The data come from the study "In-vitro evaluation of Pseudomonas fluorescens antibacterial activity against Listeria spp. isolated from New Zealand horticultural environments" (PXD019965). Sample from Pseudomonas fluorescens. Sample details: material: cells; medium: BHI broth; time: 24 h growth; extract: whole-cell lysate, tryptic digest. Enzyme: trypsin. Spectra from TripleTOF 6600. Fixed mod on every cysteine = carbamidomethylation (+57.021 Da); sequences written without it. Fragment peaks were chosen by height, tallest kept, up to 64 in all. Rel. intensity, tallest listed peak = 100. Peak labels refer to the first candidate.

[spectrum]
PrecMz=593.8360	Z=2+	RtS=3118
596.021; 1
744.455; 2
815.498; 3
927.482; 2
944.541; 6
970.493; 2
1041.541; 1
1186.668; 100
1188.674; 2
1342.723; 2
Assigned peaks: y_7 744.455, y_8 815.498, y_9 944.541, b_9 927.482, precursor 1186.668
Putative peptide: LEEAGAKVELK
Match probability: 0.90
Elemental formula: C52H91N13O18 | Share of listed intensity explained: 93% | Backbone bonds with an ion: 4 of 10 | Source protein: Large ribosomal subunit protein bL12 (rplL, Q3K5Y0) | Protein positions: 111-121 | Taxon: Pseudomonas fluorescens